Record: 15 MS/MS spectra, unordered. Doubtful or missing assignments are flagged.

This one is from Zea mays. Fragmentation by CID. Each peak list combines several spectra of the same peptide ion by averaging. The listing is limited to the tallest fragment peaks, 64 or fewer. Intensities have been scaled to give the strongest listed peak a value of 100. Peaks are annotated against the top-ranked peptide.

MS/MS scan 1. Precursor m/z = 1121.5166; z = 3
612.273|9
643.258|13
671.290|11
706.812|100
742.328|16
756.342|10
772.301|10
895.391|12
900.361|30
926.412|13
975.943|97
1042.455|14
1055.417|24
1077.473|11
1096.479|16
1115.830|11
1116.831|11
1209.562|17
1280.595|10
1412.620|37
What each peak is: y8 = 895.391, y9 = 1055.417, y12 = 1412.620, y12 2+ = 706.812, y13 2+ = 756.342, y20 2+ = 1077.473, b5 = 612.273, b6 = 772.301, b7 = 900.361, b9 = 1096.479, b10 = 1209.562, b11 = 1280.595, parent-NH3 3+ = 1115.830
Proposed sequence: FGPYFC[Carbamidomethyl]QPVIAGLGDDNVPFIC[Carbamidomethyl]TMDC[Carbamidomethyl]LGAK
Chance of being right: 0.90
Runners-up: -
Intensity explained: 63%
Order not fixed by the main ion series: F1-F5, P8-V9, G12-N17, P19-I21, T23-K30

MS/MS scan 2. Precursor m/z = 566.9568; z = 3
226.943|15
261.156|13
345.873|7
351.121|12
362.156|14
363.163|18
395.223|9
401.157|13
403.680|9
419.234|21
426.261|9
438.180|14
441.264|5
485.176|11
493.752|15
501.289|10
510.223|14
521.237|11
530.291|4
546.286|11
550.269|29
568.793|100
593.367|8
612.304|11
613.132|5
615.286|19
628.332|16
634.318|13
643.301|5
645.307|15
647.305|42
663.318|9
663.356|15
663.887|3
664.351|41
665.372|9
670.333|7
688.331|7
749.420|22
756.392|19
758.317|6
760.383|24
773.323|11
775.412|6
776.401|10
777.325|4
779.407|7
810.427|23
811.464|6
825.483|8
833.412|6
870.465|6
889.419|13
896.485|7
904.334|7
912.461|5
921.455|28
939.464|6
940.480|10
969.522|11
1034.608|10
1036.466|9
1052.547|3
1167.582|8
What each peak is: y3 = 419.234, y4 = 550.269, y5 = 663.356, y6 = 810.427, y7 = 939.464, y8 = 1052.547, y9 = 1167.582, y13 2+ = 776.401, b3 = 362.156, b6 = 647.305, b7 = 760.383, b8 = 889.419, b9 = 1036.466, y7-H2O = 921.455, int DVAD = 401.157, int EFLM = 521.237
Proposed sequence: FVDVADLEFLMFPR
Chance of being right: 0.99
Runners-up: -
Intensity explained: 31%
Order not fixed by the main ion series: V2-D3, V4-A5, F12-R14

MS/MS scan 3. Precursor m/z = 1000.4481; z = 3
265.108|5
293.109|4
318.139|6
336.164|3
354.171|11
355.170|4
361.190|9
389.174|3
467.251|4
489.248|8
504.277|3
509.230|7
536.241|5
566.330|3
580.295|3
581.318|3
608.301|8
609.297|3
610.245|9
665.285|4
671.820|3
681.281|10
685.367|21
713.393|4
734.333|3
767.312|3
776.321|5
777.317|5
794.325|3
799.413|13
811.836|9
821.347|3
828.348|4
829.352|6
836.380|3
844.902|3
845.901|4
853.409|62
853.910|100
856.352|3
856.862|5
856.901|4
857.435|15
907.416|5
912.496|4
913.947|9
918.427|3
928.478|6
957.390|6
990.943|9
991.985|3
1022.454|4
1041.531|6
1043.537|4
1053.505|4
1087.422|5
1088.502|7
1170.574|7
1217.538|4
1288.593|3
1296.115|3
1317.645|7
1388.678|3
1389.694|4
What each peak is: y3 = 354.171, y4 = 467.251, y5 = 566.330, y6 = 713.393, y8 = 857.435, y9 = 928.478, y10 = 1088.502, y11 = 1217.538, y11 2+ = 609.297, y12 = 1288.593, b4 = 509.230, b5 = 608.301, y3-H2O = 336.164, y17-H2O 2+ = 836.380, y3 iso1 = 355.170
Proposed sequence: FDVFVNQC[Carbamidomethyl]AGGDASTAAAEC[Carbamidomethyl]AGSFVLTPH
Chance of being right: 0.90
Runners-up: -
Intensity explained: 17%
Order not fixed by the main ion series: F1-F4, N6-A17, G22-S23, T27-H29

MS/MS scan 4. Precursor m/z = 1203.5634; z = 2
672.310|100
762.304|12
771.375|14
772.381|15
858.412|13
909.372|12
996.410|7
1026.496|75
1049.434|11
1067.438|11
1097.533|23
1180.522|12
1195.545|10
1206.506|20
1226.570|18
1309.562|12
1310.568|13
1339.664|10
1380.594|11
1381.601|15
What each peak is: y6 = 672.310, y7 = 771.375, y8 = 858.412, y10 = 1026.496, y11 = 1097.533, y12 = 1226.570, y13 = 1339.664, b7 = 762.304, b8 = 909.372, b9 = 996.410, b10 = 1067.438, b11 = 1180.522, b12 = 1309.562, b13 = 1380.594, b10-H2O = 1049.434, b12 iso1 = 1310.568, b13 iso1 = 1381.601
Proposed sequence: ETVETSDFSALEAPASVPDESPK
Chance of being right: 0.90
Runners-up: -
Intensity explained: 89%
Order not fixed by the main ion series: E1-D7, P14-A15, P18-K23

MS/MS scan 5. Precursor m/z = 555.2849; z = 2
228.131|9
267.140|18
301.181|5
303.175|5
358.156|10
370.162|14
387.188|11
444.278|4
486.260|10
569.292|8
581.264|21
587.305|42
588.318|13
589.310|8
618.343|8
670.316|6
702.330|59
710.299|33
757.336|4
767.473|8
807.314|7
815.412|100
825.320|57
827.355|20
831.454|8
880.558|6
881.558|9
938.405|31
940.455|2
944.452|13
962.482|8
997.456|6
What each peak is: y3 = 387.188, y4 = 486.260, y5 = 587.305, y6 = 702.330, y7 = 815.412, y8 = 962.482, y3-NH3 = 370.162, y5-H2O = 569.292, y5 iso1 = 588.318
Proposed sequence: FFLDTVPDR
Chance of being right: 0.99
Runners-up: -
Intensity explained: 47%
Order not fixed by the main ion series: P7-R9

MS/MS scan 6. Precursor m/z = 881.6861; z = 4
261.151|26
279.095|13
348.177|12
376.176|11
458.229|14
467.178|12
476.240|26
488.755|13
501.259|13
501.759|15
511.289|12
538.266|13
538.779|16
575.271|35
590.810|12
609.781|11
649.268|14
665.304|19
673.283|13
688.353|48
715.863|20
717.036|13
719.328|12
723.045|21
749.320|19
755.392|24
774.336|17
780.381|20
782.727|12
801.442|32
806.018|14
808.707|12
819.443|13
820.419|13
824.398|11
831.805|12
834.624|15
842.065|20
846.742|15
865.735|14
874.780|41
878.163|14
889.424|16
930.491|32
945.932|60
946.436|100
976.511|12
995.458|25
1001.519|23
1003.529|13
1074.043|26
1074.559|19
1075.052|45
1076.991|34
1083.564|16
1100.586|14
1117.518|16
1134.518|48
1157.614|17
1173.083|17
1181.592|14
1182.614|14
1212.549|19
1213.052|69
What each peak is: y2 = 261.151, y4 = 511.289, y10 = 1117.518, y11 2+ = 609.781, y13 2+ = 715.863, y14 2+ = 780.381, y17 2+ = 945.932, y18 2+ = 995.458, y19 2+ = 1076.991, y20 2+ = 1134.518, y22 2+ = 1212.549, y22 3+ = 808.707, b3 = 376.176, b5 = 575.271, b6 = 688.353, b7 = 801.442, b8 = 930.491, b9 = 1001.519, b10 = 1100.586, b11 = 1157.614, b10-NH3 = 1083.564, a3 = 348.177, y17 2+ iso1 = 946.436
Proposed sequence: FVEAQILEAVGVDYVDESEVLTPADDAHHINK
Chance of being right: 0.99
Runners-up: -
Intensity explained: 47%
Order not fixed by the main ion series: F1-E3, A4-Q5, D16-S18, V20-L21, P23-H28, H29-I30, N31-K32

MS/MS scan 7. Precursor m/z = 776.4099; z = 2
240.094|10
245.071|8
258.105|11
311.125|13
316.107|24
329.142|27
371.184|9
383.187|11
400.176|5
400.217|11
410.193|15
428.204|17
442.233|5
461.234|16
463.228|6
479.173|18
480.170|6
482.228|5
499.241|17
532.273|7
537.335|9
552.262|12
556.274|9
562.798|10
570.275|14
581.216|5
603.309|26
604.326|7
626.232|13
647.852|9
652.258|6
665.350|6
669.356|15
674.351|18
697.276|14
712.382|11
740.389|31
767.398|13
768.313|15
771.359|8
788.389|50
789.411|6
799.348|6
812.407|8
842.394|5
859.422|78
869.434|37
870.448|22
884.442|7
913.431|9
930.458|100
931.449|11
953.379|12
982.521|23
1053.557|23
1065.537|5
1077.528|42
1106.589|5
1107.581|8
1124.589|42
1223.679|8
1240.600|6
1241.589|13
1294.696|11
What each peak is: y4 = 442.233, y5 = 556.274, y6 = 669.356, y7 = 740.389, y8 = 869.434, y9 = 982.521, y10 = 1053.557, y11 = 1124.589, y11 2+ = 562.798, y12 = 1223.679, y13 = 1294.696, y13 2+ = 647.852, b2 = 258.105, b3 = 329.142, b4 = 428.204, b5 = 499.241, b6 = 570.275, b8 = 812.407, y11-H2O = 1106.589, y11-NH3 = 1107.581, b2-H2O = 240.094, b3-H2O = 311.125, b4-H2O = 410.193, b5-NH3 = 482.228, b6-H2O = 552.262, b7-H2O = 665.350, a4 = 400.217, parent-H2O 2+ = 767.398, y8 iso1 = 870.448
Proposed sequence: EQAVAAIEALNGTHK
Chance of being right: 0.99
Runners-up: -
Intensity explained: 43%
Order not fixed by the main ion series: E1-Q2, G12-K15

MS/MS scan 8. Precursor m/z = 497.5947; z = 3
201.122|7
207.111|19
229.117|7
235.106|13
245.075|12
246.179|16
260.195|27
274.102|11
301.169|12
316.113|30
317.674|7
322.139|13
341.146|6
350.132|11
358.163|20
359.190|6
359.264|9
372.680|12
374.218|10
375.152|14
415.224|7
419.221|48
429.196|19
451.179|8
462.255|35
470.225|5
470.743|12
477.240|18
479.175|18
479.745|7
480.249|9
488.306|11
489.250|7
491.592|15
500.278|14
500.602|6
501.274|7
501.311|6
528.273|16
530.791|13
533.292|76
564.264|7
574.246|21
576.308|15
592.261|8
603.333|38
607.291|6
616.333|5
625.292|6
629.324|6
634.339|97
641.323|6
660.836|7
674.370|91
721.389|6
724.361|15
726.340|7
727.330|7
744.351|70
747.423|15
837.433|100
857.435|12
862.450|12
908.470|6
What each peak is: y2 = 260.195, y4 = 462.255, y5 = 533.292, y6 = 634.339, y6 2+ = 317.674, y7 = 747.423, y7 2+ = 374.218, y8 = 862.450, y12 2+ = 660.836, b5 = 528.273, b6 = 629.324, b7 = 744.351, b7 2+ = 372.680, b8 = 857.435, b9 2+ = 479.745, y6-H2O = 616.333, b7-H2O = 726.340, b7-NH3 = 727.330, b9-H2O 2+ = 470.743, b12-H2O 2+ = 607.291, a5 = 500.278, parent-H2O 3+ = 491.592, int ASD = 274.102, int TASD = 375.152, a5 iso1 = 501.274
Proposed sequence: GLKNDTDLTASDLK
Chance of being right: 0.99
Runners-up: -
Intensity explained: 43%
Protein: Pyruvate, phosphate dikinase 1, chloroplastic (PPDK1, P11155)
Order not fixed by the main ion series: G1-L2, K3-D5, S11-D12, L13-K14

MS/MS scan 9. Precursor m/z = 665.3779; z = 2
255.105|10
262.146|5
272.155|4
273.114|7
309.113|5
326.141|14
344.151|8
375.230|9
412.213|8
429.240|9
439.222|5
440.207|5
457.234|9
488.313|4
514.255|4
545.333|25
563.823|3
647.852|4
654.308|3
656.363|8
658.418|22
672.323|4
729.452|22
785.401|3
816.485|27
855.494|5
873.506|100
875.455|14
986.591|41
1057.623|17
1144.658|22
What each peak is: y2 = 262.146, y3 = 375.230, y4 = 488.313, y5 = 545.333, y6 = 658.418, y7 = 729.452, y8 = 816.485, y9 = 873.506, y10 = 986.591, y11 = 1057.623, y12 = 1144.658, b3 = 273.114, b4 = 344.151, b5 = 457.234, b6 = 514.255, b8 = 672.323, b9 = 785.401, y9-H2O = 855.494, y12-H2O 2+ = 563.823, b3-H2O = 255.105, b4-H2O = 326.141, b5-H2O = 439.222, b5-NH3 = 440.207, b8-H2O = 654.308, a5 = 429.240, parent-H2O 2+ = 656.363, int SAL = 272.155
Proposed sequence: GQSALGSALGLISR
Chance of being right: 0.99
Runners-up: -
Intensity explained: 93%
Order not fixed by the main ion series: G1-Q2, S13-R14

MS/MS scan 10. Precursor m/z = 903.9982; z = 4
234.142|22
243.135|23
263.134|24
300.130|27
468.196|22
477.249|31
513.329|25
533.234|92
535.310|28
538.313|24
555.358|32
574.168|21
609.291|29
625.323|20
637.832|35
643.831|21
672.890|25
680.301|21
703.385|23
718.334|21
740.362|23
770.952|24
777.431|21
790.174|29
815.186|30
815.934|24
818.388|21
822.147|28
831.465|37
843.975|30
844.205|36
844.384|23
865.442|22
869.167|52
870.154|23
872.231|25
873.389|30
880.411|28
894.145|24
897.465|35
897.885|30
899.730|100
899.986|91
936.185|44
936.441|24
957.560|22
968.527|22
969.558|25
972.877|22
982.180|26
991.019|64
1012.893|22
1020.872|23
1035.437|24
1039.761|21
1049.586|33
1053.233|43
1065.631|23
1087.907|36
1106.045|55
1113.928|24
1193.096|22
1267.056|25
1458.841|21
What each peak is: y4 = 533.234, y5 = 680.301, y7 = 880.411, y17 2+ = 991.019, y25 3+ = 982.180, y28 4+ = 815.186, b2 = 243.135, b5-H2O = 538.313, parent-NH3 4+ = 899.730, parent-NH3 4+ iso1 = 899.986
Proposed sequence: EILTVLHEQLNLTKPVLEAVIHLESIFPC[Carbamidomethyl]EK
Chance of being right: 0.60
Runners-up: -

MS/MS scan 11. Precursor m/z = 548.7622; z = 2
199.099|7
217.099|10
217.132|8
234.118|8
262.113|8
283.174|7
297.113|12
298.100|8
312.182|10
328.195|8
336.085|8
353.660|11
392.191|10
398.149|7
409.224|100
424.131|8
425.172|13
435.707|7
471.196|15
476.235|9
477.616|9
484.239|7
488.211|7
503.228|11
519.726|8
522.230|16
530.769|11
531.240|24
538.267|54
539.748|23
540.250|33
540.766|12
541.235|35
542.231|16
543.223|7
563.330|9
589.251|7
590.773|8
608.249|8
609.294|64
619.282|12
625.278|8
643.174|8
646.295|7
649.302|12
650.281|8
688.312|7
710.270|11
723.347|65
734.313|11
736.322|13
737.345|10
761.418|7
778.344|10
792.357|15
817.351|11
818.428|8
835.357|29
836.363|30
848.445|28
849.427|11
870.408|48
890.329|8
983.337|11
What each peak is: y2 = 312.182, y3 = 409.224, y4 = 538.267, y5 = 609.294, y6 = 723.347, y7 = 870.408, y7 2+ = 435.707, y8 2+ = 484.239, b4 = 488.211, b6 = 688.312, y3-NH3 = 392.191, y6-NH3 2+ = 353.660, b4-NH3 = 471.196, b5-H2O = 541.235, b5-NH3 = 542.231, a2 = 199.099, parent-H2O 2+ = 539.748, parent-NH3 2+ = 540.250, int FN-CO = 234.118, int FN = 262.113
Proposed sequence: EPFNAEPHR
Chance of being right: 0.99
Runners-up: -
Intensity explained: 52%
Order not fixed by the main ion series: H8-R9

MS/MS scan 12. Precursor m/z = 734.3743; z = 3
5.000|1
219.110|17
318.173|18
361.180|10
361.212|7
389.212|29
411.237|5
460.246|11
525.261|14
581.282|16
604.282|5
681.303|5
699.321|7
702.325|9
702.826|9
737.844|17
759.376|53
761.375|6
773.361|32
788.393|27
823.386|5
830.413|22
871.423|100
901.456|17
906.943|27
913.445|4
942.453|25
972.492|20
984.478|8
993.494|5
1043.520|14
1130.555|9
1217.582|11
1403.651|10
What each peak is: y6 = 759.376, y7 = 830.413, y8 = 901.456, y9 = 972.492, y10 = 1043.520, y11 = 1130.555, y12 = 1217.582, y14 = 1403.651, y14 2+ = 702.325, y15 2+ = 737.844, y16 2+ = 773.361, y18 2+ = 871.423, y19 2+ = 906.943, y20 2+ = 942.453, b2 = 219.110, b3 = 318.173, b4 = 389.212, b5 = 460.246, a4 = 361.212, int PVAAAD = 525.261, y14 2+ iso1 = 702.826
Proposed sequence: FAVAAPVAAADSSAAAAPKEEEK
Chance of being right: 0.99
Runners-up: -
Intensity explained: 82%
Order not fixed by the main ion series: F1-A2, P6-V7, A10-D11, P18-K23

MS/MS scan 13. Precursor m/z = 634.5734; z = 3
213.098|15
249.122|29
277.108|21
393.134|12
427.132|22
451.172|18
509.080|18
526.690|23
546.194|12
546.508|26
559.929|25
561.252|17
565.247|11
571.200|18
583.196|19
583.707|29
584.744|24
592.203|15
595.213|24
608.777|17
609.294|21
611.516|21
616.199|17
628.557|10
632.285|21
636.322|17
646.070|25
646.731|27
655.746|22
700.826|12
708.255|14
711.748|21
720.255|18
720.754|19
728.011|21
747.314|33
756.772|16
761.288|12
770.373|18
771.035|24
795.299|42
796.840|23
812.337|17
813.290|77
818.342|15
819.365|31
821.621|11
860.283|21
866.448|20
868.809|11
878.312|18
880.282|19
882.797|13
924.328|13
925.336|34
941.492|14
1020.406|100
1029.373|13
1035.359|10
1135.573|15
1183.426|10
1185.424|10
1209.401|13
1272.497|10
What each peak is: y2 = 213.098, y5 = 571.200, y6 = 708.255, y7 = 795.299, y8 = 924.328, y9 2+ = 526.690, y11 2+ = 655.746, y12 2+ = 720.255, y14 2+ = 813.290, b2 = 277.108, b5 = 592.203, y9-NH3 = 1035.359, y11-H2O 2+ = 646.731, y12-NH3 2+ = 711.748, y15-H2O 2+ = 868.809, a2 = 249.122, parent-H2O 3+ = 628.557, y12 2+ iso1 = 720.754
Proposed sequence: FEDAEEEQESHENN[Deamidated]GH
Chance of being right: 0.90
Runners-up: FEDAEEEQESHEN[Deamidated]NGH 0.10
Intensity explained: 30%
Order not fixed by the main ion series: F1-E2, D3-A4, E12-N14, G15-H16

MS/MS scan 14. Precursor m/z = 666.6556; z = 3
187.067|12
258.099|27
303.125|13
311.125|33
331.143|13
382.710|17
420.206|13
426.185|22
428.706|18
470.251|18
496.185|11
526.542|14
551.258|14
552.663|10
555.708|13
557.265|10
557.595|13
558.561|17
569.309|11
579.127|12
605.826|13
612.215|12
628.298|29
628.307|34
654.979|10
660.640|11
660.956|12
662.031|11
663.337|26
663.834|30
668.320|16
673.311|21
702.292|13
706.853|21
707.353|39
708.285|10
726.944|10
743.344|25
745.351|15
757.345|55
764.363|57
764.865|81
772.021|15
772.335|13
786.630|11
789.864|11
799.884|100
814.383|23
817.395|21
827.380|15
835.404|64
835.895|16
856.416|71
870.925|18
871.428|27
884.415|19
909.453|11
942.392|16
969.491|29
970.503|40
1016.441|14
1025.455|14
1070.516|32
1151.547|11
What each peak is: y4 = 420.206, y5 = 557.265, y6 = 628.307, y7 = 757.345, y8 = 856.416, y8 2+ = 428.706, y9 = 969.491, y11 2+ = 605.826, y12 2+ = 663.337, y13 2+ = 706.853, y14 2+ = 764.363, y15 2+ = 799.884, y16 2+ = 835.404, y17 2+ = 870.925, b2 = 187.067, b3 = 258.099, b16 2+ = 789.864, b4-H2O = 311.125, parent-H2O 3+ = 660.640, parent-NH3 3+ = 660.956, int DQLL = 470.251, y12 2+ iso1 = 663.834, y14 2+ iso1 = 764.865, y16 2+ iso1 = 835.895, y17 2+ iso1 = 871.428
Proposed sequence: EGAAAADSDQLLVEAHGSTR
Chance of being right: 0.99
Runners-up: -
Intensity explained: 56%
Order not fixed by the main ion series: E1-G2, Q10-L11, G17-R20

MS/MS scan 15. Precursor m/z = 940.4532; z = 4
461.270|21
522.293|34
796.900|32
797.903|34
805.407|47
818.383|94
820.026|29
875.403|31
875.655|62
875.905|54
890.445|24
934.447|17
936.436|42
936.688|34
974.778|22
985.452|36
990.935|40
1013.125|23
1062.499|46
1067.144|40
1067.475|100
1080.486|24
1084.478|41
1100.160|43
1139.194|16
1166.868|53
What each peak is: y4 = 522.293, y7 = 805.407, y8 = 934.447, y14 2+ = 818.383, y15 2+ = 875.905, y17 2+ = 990.935, y21 3+ = 820.026, y27 3+ = 1067.144, y28 3+ = 1100.160, y30 3+ = 1166.868, y30 4+ = 875.403, b4 = 461.270, b14 2+ = 796.900, b18 2+ = 1062.499, b25 3+ = 985.452, y30 4+ iso1 = 875.655, y27 3+ iso1 = 1067.475
Proposed sequence: FLSIVYDHVINPGHWTEDMRDDALEPADLFSR
Chance of being right: 0.90
Runners-up: -
Intensity explained: 75%
Order not fixed by the main ion series: F1-L2, S3-I4, Y6-N11, P12-H14, T16-E17, M19-L24, P26-D28, L29-R32